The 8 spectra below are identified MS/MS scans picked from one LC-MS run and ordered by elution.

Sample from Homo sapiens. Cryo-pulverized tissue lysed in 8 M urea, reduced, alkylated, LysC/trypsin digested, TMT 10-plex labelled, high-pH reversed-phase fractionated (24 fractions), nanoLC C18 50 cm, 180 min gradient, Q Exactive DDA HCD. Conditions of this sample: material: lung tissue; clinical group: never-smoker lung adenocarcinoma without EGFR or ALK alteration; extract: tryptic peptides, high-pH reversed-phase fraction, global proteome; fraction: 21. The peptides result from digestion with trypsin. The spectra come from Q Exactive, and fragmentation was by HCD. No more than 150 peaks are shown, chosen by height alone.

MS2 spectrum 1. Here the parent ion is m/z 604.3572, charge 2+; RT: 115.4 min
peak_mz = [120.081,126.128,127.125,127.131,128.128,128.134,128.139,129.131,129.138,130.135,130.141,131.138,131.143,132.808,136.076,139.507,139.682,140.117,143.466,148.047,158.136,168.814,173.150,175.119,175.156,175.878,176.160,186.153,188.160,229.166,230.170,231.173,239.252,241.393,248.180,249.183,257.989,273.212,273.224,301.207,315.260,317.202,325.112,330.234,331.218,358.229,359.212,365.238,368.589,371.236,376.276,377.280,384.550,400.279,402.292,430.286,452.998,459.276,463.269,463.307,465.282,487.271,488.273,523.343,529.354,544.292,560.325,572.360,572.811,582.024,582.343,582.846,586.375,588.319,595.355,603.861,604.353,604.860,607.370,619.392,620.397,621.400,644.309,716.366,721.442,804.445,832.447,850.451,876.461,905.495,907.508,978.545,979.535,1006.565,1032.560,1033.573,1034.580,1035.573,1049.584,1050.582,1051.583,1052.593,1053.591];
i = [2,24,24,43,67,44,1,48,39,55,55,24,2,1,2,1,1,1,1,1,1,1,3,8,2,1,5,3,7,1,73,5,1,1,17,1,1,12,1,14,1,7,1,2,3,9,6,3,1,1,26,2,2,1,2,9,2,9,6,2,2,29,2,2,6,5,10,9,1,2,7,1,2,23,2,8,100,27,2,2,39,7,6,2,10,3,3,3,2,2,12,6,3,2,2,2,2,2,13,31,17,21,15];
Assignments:
y1 +K(tmt)	376.276
y2 +F	523.343
y3 +P	620.397
y4 +T	721.442
y6 +GE	907.508
b1 +(tmt)-A	301.207
b2 +G	358.229
b3 +E	487.271
b4 +T	588.319
b6 +PF	832.447
a1	273.212
a2	330.234
a3	459.276
a4	560.325
a6	804.445
prec-H2O^2+	595.355
immonium F	120.081
whole tag	230.170
reporter	126.128
reporter	127.125
reporter	127.131
reporter	128.128
reporter	128.134
reporter	128.139
reporter	129.131
reporter	129.138
reporter	130.135
reporter	130.141
reporter	131.138
reporter	131.143
whole tag isotope	231.173
y1 isotope	377.280
b3 isotope	488.273
y3 isotope	621.400
What it could be:
- (tmt)-AGETPFK(tmt), secure
Precursor neutral mass: 1206.700 Da

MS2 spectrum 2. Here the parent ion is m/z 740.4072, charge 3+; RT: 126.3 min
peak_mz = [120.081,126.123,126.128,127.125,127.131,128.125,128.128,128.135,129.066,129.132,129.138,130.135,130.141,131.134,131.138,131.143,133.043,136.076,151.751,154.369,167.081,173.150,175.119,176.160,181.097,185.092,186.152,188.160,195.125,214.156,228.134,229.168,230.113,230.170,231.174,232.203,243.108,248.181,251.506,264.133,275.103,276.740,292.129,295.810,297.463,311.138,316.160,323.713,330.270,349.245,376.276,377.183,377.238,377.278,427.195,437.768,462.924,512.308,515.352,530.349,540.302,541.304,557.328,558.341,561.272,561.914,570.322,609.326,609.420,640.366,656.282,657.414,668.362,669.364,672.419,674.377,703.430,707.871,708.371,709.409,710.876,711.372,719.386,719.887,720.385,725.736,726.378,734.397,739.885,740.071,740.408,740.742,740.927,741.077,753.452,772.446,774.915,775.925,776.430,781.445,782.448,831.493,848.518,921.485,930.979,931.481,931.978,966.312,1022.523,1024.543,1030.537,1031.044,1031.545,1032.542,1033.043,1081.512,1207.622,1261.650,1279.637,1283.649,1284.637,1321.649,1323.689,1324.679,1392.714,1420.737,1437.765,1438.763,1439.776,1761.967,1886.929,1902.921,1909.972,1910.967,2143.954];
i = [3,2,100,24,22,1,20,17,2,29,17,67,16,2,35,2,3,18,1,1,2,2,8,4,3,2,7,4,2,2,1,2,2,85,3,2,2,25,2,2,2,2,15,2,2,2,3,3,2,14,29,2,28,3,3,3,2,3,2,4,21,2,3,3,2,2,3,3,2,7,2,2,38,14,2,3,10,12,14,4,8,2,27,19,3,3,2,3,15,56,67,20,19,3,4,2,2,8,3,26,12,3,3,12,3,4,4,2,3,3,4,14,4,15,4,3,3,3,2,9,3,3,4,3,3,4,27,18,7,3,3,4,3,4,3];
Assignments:
y1 +K(tmt)	376.276
y5	848.518
y7^2+ +QY	570.322
y10 +PSN	1437.765
y10^2+	719.386
y11^2+ +L	775.925
y13^2+ +YQ	921.485
b1 +(tmt)-F	377.238
b2 +Y	540.302
b3 +Q	668.362
b4 +L	781.445
b8	1207.622
y2-NH3	515.352
y4-NH3	703.430
y5-NH3	831.493
y9-NH3	1323.689
y10-NH3	1420.737
y10-NH3^2+	710.876
a1	349.245
a2	512.308
a3	640.366
a4	753.452
prec-NH3^3+	734.397
prec^3+	740.071
internal-PS-H2O	167.081
internal-PS	185.092
internal-NQ	243.108
internal-YQ-CO	264.133
internal-YQ	292.129
internal-PSNQ	427.195
immonium F	120.081
immonium Y	136.076
whole tag	230.170
reporter	126.123
reporter	126.128
reporter	127.125
reporter	127.131
reporter	128.125
reporter	128.128
reporter	128.135
reporter	129.132
reporter	129.138
reporter	130.135
reporter	130.141
reporter	131.134
reporter	131.138
reporter	131.143
whole tag isotope	231.174
y1 isotope	377.278
b2 isotope	541.304
b3 isotope	669.364
y10-NH3^2+ isotope	711.372
y10^2+ isotope	719.887
y10^2+ 2nd isotope	720.385
prec^3+ isotope	740.408
prec^3+ 2nd isotope	740.742
prec^3+ 3rd isotope	741.077
y11^2+ isotope	776.430
b4 isotope	782.448
y10 isotope	1438.763
y10 2nd isotope	1439.776
What it could be:
- (tmt)-FYQLPSNQYQSTRK(tmt) isolated at M+1, secure
Precursor neutral mass: 2218.200 Da (M+1 peak)

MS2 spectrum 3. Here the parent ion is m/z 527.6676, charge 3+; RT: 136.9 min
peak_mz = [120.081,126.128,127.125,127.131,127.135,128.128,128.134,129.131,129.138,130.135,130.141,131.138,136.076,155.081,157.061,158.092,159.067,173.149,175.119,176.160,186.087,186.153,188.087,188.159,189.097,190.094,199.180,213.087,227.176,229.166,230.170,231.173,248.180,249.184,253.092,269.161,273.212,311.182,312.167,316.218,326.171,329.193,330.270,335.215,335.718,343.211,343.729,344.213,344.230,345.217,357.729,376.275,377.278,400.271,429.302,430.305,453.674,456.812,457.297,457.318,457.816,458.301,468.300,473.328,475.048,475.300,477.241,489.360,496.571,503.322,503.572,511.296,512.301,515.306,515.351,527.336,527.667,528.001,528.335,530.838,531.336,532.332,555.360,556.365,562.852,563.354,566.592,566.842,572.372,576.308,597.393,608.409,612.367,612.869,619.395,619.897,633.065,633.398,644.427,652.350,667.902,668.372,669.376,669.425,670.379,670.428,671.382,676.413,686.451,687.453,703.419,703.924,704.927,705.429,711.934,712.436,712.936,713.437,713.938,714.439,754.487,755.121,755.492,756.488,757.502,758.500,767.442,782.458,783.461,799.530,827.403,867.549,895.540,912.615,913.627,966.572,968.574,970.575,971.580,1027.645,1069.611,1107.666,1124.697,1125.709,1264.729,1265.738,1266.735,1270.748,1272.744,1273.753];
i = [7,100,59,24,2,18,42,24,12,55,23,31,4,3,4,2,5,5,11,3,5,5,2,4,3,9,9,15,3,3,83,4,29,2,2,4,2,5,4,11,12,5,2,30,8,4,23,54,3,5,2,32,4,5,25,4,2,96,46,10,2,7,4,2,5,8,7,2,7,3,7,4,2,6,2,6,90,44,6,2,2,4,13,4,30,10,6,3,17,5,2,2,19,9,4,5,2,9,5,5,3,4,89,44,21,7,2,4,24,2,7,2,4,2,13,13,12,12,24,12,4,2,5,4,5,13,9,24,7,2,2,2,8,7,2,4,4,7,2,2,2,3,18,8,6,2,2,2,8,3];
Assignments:
y1 +K(tmt)	376.275
y4 +PGR	686.451
y4^2+	343.729
y5 +L	799.530
y5^2+	400.271
y6 +L	912.615
y6^2+	456.812
y7 +D	1027.645
y8 +P	1124.697
y8^2+	562.852
y9^2+ +I	619.395
b1 +(tmt)-N	344.213
b2 +I	457.297
b4 +PD	669.376
b5 +L	782.458
b6 +L	895.540
y2-NH3	515.351
y3-NH3	572.372
y4-NH3	669.425
y4-NH3^2+	335.215
y8-NH3	1107.666
b4-NH3	652.350
a1	316.218
a2	429.302
a6	867.549
prec^3+	527.667
internal-PG	155.081
internal-LL-CO	199.180
internal-PD	213.087
internal-LL	227.176
internal-PGR	311.182
internal-IPD	326.171
whole tag	230.170
reporter	126.128
reporter	127.125
reporter	127.131
reporter	127.135
reporter	128.128
reporter	128.134
reporter	129.131
reporter	129.138
reporter	130.135
reporter	130.141
reporter	131.138
whole tag isotope	231.173
y4-NH3^2+ isotope	335.718
y4^2+ isotope	344.230
b1 isotope	345.217
y1 isotope	377.278
a2 isotope	430.305
y6^2+ isotope	457.318
y6^2+ 2nd isotope	457.816
b2 isotope	458.301
prec^3+ isotope	528.001
prec^3+ 2nd isotope	528.335
y8^2+ isotope	563.354
y9^2+ isotope	619.897
b4 isotope	670.379
y4-NH3 isotope	670.428
b4 2nd isotope	671.382
y4 isotope	687.453
b5 isotope	783.461
y8 isotope	1125.709
What it could be:
- (tmt)-NIPDLLPGRK(tmt), secure
Precursor neutral mass: 1579.981 Da

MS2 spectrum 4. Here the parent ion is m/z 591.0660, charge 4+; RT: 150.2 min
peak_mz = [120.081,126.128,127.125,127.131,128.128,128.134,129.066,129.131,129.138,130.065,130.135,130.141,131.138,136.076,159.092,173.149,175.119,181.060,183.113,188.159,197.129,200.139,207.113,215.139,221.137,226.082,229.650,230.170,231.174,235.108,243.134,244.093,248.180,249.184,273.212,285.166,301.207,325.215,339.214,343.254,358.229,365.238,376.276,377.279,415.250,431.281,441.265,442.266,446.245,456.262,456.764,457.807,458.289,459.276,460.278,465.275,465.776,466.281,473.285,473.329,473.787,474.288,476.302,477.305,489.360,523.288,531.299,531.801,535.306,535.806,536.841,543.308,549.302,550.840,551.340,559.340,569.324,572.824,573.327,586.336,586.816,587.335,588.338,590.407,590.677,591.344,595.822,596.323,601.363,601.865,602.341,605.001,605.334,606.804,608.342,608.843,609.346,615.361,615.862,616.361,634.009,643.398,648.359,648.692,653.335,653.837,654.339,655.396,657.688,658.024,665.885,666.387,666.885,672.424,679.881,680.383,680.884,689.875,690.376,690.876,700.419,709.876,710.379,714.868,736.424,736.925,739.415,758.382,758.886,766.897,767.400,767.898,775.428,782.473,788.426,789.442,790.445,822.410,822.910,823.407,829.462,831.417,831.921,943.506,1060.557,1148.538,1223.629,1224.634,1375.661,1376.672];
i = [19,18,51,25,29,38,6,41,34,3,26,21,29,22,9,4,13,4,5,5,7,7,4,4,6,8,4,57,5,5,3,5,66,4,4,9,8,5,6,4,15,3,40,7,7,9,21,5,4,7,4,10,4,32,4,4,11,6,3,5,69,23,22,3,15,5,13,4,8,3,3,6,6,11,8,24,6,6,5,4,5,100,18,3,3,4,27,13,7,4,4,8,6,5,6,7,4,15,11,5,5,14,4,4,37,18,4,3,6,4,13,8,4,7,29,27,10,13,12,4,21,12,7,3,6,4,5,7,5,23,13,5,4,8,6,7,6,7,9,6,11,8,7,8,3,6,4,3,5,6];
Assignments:
y1 +K(tmt)	376.276
y2 +L	489.360
y4 +D(-h2o)G	643.398
y6^2+ +FR	473.787
y7^2+ +D	531.299
y8^2+ +E	595.822
y9^2+ +D	653.335
y10^2+ +I	709.876
y11^2+ +N	766.897
y12^2+ +E	831.417
b1 +(tmt)-A	301.207
b2 +G	358.229
b3 +T	459.276
b4 +Q	587.335
b5 +I	700.419
b6 +E	829.462
b7 +N	943.506
y5-NH3	782.473
y6-NH3^2+	465.275
y11-NH3^2+	758.382
y12-H2O^2+	822.410
y12-NH3^2+	822.910
b3-H2O	441.265
b4-H2O	569.324
a1	273.212
a3	431.281
a4	559.340
a5	672.424
internal-IE-CO	215.139
internal-EN-H2O	226.082
internal-IE	243.134
internal-EN	244.093
immonium F	120.081
whole tag	230.170
reporter	126.128
reporter	127.125
reporter	127.131
reporter	128.128
reporter	128.134
reporter	129.131
reporter	129.138
reporter	130.135
reporter	130.141
reporter	131.138
whole tag isotope	231.174
y1 isotope	377.279
b3-H2O isotope	442.266
b3 isotope	460.278
y6^2+ isotope	474.288
y7^2+ isotope	531.801
b4 isotope	588.338
y8^2+ isotope	596.323
y9^2+ isotope	653.837
y9^2+ 2nd isotope	654.339
y10^2+ isotope	710.379
y11-NH3^2+ isotope	758.886
y11^2+ isotope	767.400
y11^2+ 2nd isotope	767.898
y12-NH3^2+ isotope	823.407
y12^2+ isotope	831.921
What it could be:
- (tmt)-AGTQIENIDEDFRD(-h2o)GLK(tmt), probable
Precursor neutral mass: 2360.235 Da

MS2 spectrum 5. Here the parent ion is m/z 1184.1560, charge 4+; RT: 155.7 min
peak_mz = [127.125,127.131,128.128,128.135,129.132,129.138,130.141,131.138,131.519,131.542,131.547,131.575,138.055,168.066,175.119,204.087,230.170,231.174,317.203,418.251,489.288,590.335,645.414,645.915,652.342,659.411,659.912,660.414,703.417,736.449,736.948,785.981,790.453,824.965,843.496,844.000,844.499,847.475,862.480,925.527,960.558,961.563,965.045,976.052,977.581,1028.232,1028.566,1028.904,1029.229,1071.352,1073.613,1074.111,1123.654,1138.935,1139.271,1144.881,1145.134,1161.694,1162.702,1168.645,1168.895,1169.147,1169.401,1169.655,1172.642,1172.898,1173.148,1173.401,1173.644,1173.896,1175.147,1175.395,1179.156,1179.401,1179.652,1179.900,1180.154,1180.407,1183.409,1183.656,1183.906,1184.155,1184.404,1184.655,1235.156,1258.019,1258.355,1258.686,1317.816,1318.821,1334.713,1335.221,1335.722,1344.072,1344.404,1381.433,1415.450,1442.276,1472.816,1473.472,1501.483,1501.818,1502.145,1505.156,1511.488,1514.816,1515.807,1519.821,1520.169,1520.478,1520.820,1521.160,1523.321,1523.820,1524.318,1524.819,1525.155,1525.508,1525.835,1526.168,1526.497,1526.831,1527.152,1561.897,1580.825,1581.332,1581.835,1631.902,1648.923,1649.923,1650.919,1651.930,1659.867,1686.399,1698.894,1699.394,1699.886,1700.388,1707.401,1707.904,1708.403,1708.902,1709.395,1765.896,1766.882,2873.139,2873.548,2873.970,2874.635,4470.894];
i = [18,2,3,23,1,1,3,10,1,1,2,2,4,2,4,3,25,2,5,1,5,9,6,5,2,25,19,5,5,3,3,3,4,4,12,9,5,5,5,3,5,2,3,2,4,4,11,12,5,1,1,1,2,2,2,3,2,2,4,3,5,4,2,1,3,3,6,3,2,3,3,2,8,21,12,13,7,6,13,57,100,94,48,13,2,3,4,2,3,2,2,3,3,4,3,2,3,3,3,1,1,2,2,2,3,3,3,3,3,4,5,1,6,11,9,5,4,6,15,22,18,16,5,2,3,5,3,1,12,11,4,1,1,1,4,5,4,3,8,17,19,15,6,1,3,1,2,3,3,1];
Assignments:
y1 +R	175.119
y5	652.342
y7 +PI	862.480
y12	1561.897
y13 +S	1648.923
y13^2+	824.965
y23^2+	1334.713
y26^2+ +YTI	1523.321
y27^2+ +D	1580.825
y30^2+ +PGV	1707.401
b1 +(tmt)-S	317.203
b2 +T	418.251
b3 +A	489.288
b4 +T	590.335
b5 +I	703.417
b6 +S	790.453
b7 +G	847.475
b8 +L	960.558
b9 +K(tmt)	1317.816
b9^2+	659.411
b11^2+ +PG	736.449
b12^2+ +V	785.981
b13^2+ +D	843.496
b26^3+	1028.232
y13-NH3	1631.902
y26-NH3^2+	1514.816
y30-NH3^2+	1698.894
b17-H2O^2+	1073.613
prec-NH3^4+	1179.156
prec^4+	1183.409
whole tag	230.170
reporter	127.125
reporter	127.131
reporter	128.128
reporter	128.135
reporter	129.132
reporter	129.138
reporter	130.141
reporter	131.138
whole tag isotope	231.174
b9^2+ isotope	659.912
b9^2+ 2nd isotope	660.414
b11^2+ isotope	736.948
b13^2+ isotope	844.000
b13^2+ 2nd isotope	844.499
b8 isotope	961.563
b26^3+ isotope	1028.566
b26^3+ 2nd isotope	1028.904
b17-H2O^2+ isotope	1074.111
prec-NH3^4+ isotope	1179.401
prec-NH3^4+ 2nd isotope	1179.652
prec-NH3^4+ 3rd isotope	1179.900
prec^4+ isotope	1183.656
prec^4+ 2nd isotope	1183.906
prec^4+ 3rd isotope	1184.155
b9 isotope	1318.821
y23^2+ isotope	1335.221
y23^2+ 2nd isotope	1335.722
y26^2+ isotope	1523.820
y26^2+ 2nd isotope	1524.318
y26^2+ 3rd isotope	1524.819
y27^2+ isotope	1581.332
y27^2+ 2nd isotope	1581.835
y13 isotope	1649.923
y13 2nd isotope	1650.919
y13 3rd isotope	1651.930
y30-NH3^2+ isotope	1699.394
y30-NH3^2+ 2nd isotope	1699.886
y30-NH3^2+ 3rd isotope	1700.388
y30^2+ isotope	1707.904
y30^2+ 2nd isotope	1708.403
y30^2+ 3rd isotope	1708.902
What it could be:
- (tmt)-STATISGLK(tmt)PGVDYTITVYAVTGRGDSPASSK(tmt)PISINYR isolated at M+3, secure
Precursor neutral mass: 4732.595 Da (M+3 peak)

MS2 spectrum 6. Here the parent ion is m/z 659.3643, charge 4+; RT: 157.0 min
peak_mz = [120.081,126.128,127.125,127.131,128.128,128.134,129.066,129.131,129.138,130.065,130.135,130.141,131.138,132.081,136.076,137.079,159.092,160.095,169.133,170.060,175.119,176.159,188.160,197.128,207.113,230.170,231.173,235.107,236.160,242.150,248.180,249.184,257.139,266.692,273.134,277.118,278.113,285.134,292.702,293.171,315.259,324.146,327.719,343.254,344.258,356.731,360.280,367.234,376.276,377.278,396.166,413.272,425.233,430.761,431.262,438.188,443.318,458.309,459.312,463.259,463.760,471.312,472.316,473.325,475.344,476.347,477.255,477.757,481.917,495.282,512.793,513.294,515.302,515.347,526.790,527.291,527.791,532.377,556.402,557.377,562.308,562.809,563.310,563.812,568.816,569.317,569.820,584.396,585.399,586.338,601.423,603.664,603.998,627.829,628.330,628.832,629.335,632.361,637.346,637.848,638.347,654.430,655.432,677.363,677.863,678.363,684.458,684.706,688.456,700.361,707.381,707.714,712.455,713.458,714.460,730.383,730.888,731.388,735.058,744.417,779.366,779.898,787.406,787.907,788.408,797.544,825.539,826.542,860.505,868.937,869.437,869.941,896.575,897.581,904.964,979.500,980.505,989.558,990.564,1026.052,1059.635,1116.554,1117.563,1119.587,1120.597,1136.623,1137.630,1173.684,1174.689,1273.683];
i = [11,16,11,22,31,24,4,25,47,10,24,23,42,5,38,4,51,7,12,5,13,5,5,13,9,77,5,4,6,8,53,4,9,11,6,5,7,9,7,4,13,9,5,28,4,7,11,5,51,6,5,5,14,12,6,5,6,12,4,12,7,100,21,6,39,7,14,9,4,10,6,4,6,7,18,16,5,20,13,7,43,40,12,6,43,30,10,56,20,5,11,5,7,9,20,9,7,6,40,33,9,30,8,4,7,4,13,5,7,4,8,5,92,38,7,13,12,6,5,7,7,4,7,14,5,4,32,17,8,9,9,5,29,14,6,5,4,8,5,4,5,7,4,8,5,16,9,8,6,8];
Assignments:
y1 +K(tmt)	376.276
y2 +R	532.377
y2^2+	266.692
y5^2+ +VND	430.761
y6 +E	989.558
y6^2+	495.282
y7 +F	1136.623
y7^2+	568.816
y8 +H	1273.683
y8^2+	637.346
y8^3+	425.233
y9^2+ +W	730.383
y10^2+ +N	787.406
y11^2+ +Y	868.937
b1 +(tmt)-L	343.254
b2 +Q	471.312
b3 +L	584.396
b4 +Q	712.455
b5 +L	825.539
b6 +A	896.575
b7 +Y	1059.635
b8 +N	1173.684
y2-NH3	515.347
y4-NH3	744.417
a1	315.259
a2	443.318
a3	556.402
a4	684.458
a5	797.544
internal-AY-CO	207.113
internal-AY	235.107
internal-QL	242.150
internal-HF-CO	257.139
internal-FE	277.118
internal-YN	278.113
internal-HF	285.134
internal-WH	324.146
internal-NWH	438.188
immonium F	120.081
immonium Y	136.076
immonium W	159.092
whole tag	230.170
reporter	126.128
reporter	127.125
reporter	127.131
reporter	128.128
reporter	128.134
reporter	129.131
reporter	129.138
reporter	130.135
reporter	130.141
reporter	131.138
immonium Y isotope	137.079
immonium W isotope	160.095
whole tag isotope	231.173
b1 isotope	344.258
y1 isotope	377.278
y5^2+ isotope	431.262
b2 isotope	472.316
y7^2+ isotope	569.317
y7^2+ 2nd isotope	569.820
b3 isotope	585.399
y8^2+ isotope	637.848
y8^2+ 2nd isotope	638.347
b4 isotope	713.458
b4 2nd isotope	714.460
y9^2+ isotope	730.888
y9^2+ 2nd isotope	731.388
y10^2+ isotope	787.907
y10^2+ 2nd isotope	788.408
b5 isotope	826.542
y11^2+ isotope	869.437
y11^2+ 2nd isotope	869.941
b6 isotope	897.581
y6 isotope	990.564
y7 isotope	1137.630
b8 isotope	1174.689
What it could be:
- (tmt)-LQLQLAYNWHFEVNDRK(tmt) isolated at M+2, secure
Precursor neutral mass: 2633.428 Da (M+2 peak)

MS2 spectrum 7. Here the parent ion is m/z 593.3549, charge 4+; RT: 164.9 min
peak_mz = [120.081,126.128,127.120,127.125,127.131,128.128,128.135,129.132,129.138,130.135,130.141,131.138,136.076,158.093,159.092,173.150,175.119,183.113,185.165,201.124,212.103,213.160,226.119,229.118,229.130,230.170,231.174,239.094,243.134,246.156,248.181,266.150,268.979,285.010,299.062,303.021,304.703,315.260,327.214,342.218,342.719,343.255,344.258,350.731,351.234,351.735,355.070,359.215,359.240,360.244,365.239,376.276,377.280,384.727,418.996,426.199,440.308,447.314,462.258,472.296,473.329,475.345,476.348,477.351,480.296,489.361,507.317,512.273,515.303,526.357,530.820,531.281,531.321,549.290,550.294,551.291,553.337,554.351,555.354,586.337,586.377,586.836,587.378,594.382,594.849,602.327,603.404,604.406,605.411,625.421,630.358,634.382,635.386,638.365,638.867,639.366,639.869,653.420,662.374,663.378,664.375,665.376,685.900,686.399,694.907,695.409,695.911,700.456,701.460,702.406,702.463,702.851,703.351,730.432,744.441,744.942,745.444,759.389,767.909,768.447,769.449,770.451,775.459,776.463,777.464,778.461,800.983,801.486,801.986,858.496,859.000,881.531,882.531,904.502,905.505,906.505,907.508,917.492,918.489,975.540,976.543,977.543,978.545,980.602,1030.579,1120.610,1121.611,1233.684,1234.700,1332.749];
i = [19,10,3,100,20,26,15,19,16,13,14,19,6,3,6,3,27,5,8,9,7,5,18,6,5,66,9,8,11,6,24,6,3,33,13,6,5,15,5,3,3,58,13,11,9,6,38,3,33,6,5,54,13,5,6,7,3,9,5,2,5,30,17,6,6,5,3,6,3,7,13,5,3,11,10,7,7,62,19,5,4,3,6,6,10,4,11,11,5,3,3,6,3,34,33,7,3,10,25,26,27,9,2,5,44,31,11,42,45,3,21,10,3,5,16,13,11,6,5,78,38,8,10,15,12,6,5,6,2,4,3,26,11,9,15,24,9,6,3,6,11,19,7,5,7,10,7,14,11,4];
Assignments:
y1 +R	175.119
y2 +A	246.156
y3 +I	359.240
y5 +QD	602.327
y6^2+ +K(tmt)	480.296
y7^2+ +T	530.820
y9^2+ +SQ	638.365
y10^2+ +L	694.907
y11^2+ +V	744.441
y12^2+ +L	800.983
y13^2+ +D	858.496
b1 +(tmt)-L	343.255
b2 +P	440.308
b3 +N	554.351
b4 +V	653.420
b5 +D	768.447
b6 +L	881.531
b7 +V	980.602
y1-NH3	158.093
y2-NH3	229.130
y3-NH3	342.218
y8-NH3^2+	586.337
y10-H2O^2+	685.900
y10-NH3^2+	686.399
a1	315.260
a3	526.357
a4	625.421
internal-PNVD	426.199
whole tag	230.170
reporter	126.128
reporter	127.120
reporter	127.125
reporter	127.131
reporter	128.128
reporter	128.135
reporter	129.132
reporter	129.138
reporter	130.135
reporter	130.141
reporter	131.138
whole tag isotope	231.174
b1 isotope	344.258
y3 isotope	360.244
y7^2+ isotope	531.321
b3 isotope	555.354
y8-NH3^2+ isotope	586.836
y9^2+ isotope	638.867
y9^2+ 2nd isotope	639.366
y9^2+ 3rd isotope	639.869
y10^2+ isotope	695.409
y10^2+ 2nd isotope	695.911
y11^2+ isotope	744.942
y11^2+ 2nd isotope	745.444
b5 isotope	769.449
b5 2nd isotope	770.451
y12^2+ isotope	801.486
y12^2+ 2nd isotope	801.986
y13^2+ isotope	859.000
b6 isotope	882.531
What it could be:
- (tmt)-LPNVDLVLSQTK(tmt)QDIAR isolated at M+2, secure
Precursor neutral mass: 2369.390 Da (M+2 peak)

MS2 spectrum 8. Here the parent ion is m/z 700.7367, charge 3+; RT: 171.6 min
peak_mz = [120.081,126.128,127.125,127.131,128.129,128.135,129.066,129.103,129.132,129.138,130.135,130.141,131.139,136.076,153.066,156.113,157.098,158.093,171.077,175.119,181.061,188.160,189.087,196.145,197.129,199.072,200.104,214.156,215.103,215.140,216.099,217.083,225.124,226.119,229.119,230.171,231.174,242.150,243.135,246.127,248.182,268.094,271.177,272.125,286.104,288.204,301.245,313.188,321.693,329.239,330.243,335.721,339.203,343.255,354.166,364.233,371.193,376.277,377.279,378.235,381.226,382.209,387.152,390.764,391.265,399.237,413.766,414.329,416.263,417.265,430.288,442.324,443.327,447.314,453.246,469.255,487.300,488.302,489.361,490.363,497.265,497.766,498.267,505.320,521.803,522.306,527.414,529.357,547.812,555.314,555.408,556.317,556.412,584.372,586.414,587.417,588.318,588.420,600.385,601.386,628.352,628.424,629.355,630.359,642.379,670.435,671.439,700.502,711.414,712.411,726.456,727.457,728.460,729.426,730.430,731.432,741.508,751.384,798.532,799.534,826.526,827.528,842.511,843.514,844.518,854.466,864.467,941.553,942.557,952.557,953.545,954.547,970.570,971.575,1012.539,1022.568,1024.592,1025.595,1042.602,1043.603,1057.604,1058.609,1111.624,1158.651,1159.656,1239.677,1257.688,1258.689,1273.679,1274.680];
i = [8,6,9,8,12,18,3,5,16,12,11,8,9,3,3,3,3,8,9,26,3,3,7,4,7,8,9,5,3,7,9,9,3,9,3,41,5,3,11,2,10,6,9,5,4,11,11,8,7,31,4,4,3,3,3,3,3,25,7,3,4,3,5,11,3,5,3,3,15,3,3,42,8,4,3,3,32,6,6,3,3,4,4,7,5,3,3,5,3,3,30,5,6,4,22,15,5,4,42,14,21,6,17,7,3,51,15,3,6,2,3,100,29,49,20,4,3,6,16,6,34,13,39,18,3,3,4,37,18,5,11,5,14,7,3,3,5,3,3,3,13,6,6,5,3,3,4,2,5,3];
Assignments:
y1 +R	175.119
y2 +L	288.204
y3 +Q	416.263
y4 +A	487.300
y5 +L	600.385
y6 +E	729.426
y7 +L	842.511
y8 +Q	970.570
y9 +S	1057.604
y10 +T	1158.651
y11 +D	1273.679
b1 +(tmt)-V	329.239
b2 +L	442.324
b3 +L	555.408
b4 +D	670.435
b5 +G	727.457
b6 +V	826.526
b7 +D	941.553
b8 +T	1042.602
b10 +SQ	1257.688
y1-NH3	158.093
y2-NH3	271.177
y3-NH3	399.237
y6-H2O	711.414
y8-H2O	952.557
y8-NH3	953.545
b8-H2O	1024.592
b9-H2O	1111.624
b10-H2O	1239.677
a1	301.245
a2	414.329
a3	527.414
a6	798.532
internal-GV-CO	129.103
internal-GV	157.098
internal-TS-H2O	171.077
internal-TS	189.087
internal-DT-H2O	199.072
internal-AQ	200.104
internal-QL-CO	214.156
internal-VD	215.103
internal-LE-CO	215.140
internal-SQ	216.099
internal-DT	217.083
internal-LE-H2O	225.124
internal-LD	229.119
internal-QL	242.150
internal-LE	243.135
internal-DGV	272.125
internal-LAQ	313.188
internal-QLE	371.193
internal-DGVD	387.152
whole tag	230.171
reporter	126.128
reporter	127.125
reporter	127.131
reporter	128.129
reporter	128.135
reporter	129.132
reporter	129.138
reporter	130.135
reporter	130.141
reporter	131.139
whole tag isotope	231.174
b1 isotope	330.243
y3 isotope	417.265
b2 isotope	443.327
y4 isotope	488.302
b3 isotope	556.412
y5 isotope	601.386
b4 isotope	671.439
y6-H2O isotope	712.411
b5 isotope	728.460
y6 isotope	730.430
y6 2nd isotope	731.432
a6 isotope	799.534
b6 isotope	827.528
y7 isotope	843.514
y7 2nd isotope	844.518
b7 isotope	942.557
y8-NH3 isotope	954.547
y8 isotope	971.575
b8-H2O isotope	1025.595
b8 isotope	1043.603
y9 isotope	1058.609
y10 isotope	1159.656
b10 isotope	1258.689
y11 isotope	1274.680
What it could be:
- (tmt)-VLLDGVDTSQLELAQLR isolated at M+1, secure
Precursor neutral mass: 2099.188 Da (M+1 peak)